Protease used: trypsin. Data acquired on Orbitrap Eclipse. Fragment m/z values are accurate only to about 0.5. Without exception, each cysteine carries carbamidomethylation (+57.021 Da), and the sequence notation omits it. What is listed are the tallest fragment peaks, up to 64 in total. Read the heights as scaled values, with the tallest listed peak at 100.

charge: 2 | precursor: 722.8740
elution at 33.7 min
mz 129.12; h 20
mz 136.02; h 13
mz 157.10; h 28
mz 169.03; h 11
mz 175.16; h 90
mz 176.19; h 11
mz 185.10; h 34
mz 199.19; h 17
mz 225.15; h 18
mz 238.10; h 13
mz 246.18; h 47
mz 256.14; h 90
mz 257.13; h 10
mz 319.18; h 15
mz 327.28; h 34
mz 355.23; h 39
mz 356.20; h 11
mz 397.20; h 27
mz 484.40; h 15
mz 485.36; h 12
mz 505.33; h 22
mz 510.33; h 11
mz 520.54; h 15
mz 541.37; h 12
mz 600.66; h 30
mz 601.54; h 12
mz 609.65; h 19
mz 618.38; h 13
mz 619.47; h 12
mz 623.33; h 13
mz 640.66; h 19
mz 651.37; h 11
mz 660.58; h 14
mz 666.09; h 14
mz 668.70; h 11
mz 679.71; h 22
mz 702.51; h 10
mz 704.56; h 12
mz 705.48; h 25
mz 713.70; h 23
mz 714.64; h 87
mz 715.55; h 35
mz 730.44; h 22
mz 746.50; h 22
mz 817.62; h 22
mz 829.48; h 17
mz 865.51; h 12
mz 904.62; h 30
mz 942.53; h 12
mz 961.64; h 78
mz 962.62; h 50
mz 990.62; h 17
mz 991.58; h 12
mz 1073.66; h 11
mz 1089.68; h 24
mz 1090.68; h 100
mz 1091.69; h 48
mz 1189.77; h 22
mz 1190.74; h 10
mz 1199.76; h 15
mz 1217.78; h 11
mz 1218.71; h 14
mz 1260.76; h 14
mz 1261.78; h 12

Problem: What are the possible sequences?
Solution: SPAVEGSAQLSVGSR
Assignment confidence: 99%

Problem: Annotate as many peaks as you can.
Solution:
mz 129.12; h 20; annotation n/a
mz 136.02; h 13; annotation n/a
mz 157.10; h 28; annotation a(2) or y(1)-H2O
mz 169.03; h 11; annotation n/a
mz 175.16; h 90; annotation y(1)
mz 176.19; h 11; annotation n/a
mz 185.10; h 34; annotation b(2)
mz 199.19; h 17; annotation n/a
mz 225.15; h 18; annotation n/a
mz 238.10; h 13; annotation b(3)-H2O
mz 246.18; h 47; annotation n/a
mz 256.14; h 90; annotation b(3)
mz 257.13; h 10; annotation n/a
mz 319.18; h 15; annotation y(3)
mz 327.28; h 34; annotation a(4)
mz 355.23; h 39; annotation b(4)
mz 356.20; h 11; annotation b(4) iso1
mz 397.20; h 27; annotation n/a
mz 484.40; h 15; annotation b(5)
mz 485.36; h 12; annotation n/a
mz 505.33; h 22; annotation y(5)
mz 510.33; h 11; annotation n/a
mz 520.54; h 15; annotation n/a
mz 541.37; h 12; annotation b(6)
mz 600.66; h 30; annotation n/a
mz 601.54; h 12; annotation n/a
mz 609.65; h 19; annotation n/a
mz 618.38; h 13; annotation y(6)
mz 619.47; h 12; annotation n/a
mz 623.33; h 13; annotation n/a
mz 640.66; h 19; annotation n/a
mz 651.37; h 11; annotation n/a
mz 660.58; h 14; annotation n/a
mz 666.09; h 14; annotation n/a
mz 668.70; h 11; annotation n/a
mz 679.71; h 22; annotation y(14)++
mz 702.51; h 10; annotation n/a
mz 704.56; h 12; annotation n/a
mz 705.48; h 25; annotation n/a
mz 713.70; h 23; annotation n/a
mz 714.64; h 87; annotation n/a
mz 715.55; h 35; annotation n/a
mz 730.44; h 22; annotation n/a
mz 746.50; h 22; annotation y(7)
mz 817.62; h 22; annotation y(8)
mz 829.48; h 17; annotation n/a
mz 865.51; h 12; annotation n/a
mz 904.62; h 30; annotation y(9)
mz 942.53; h 12; annotation n/a
mz 961.64; h 78; annotation y(10)
mz 962.62; h 50; annotation y(10) iso1
mz 990.62; h 17; annotation n/a
mz 991.58; h 12; annotation n/a
mz 1073.66; h 11; annotation y(11)-NH3
mz 1089.68; h 24; annotation n/a
mz 1090.68; h 100; annotation y(11)
mz 1091.69; h 48; annotation y(11) iso1
mz 1189.77; h 22; annotation y(12)
mz 1190.74; h 10; annotation y(12) iso1
mz 1199.76; h 15; annotation n/a
mz 1217.78; h 11; annotation n/a
mz 1218.71; h 14; annotation n/a
mz 1260.76; h 14; annotation y(13)
mz 1261.78; h 12; annotation y(13) iso1

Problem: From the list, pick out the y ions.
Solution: y1, y3, y5, y6, y7, y8, y9, y10, y11, y12, y13 and y14.